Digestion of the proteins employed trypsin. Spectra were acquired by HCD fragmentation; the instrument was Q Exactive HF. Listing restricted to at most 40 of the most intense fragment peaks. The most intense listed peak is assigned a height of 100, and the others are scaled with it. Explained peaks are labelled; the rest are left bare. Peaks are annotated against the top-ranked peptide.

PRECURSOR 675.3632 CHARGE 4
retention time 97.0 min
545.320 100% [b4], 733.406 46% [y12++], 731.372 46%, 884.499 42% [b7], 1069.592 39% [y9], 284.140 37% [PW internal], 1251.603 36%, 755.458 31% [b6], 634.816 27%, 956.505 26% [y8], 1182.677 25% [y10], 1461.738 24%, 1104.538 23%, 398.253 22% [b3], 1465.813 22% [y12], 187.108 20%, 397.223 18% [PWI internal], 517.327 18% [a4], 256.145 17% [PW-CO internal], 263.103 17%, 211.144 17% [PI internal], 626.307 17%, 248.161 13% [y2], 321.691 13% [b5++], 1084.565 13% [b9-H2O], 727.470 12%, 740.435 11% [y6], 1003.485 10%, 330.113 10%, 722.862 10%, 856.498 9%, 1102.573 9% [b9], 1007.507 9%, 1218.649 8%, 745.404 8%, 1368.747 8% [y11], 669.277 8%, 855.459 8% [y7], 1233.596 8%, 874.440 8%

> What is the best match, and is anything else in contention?
RIQFPIEMSMPWILTDHILETK - 0.99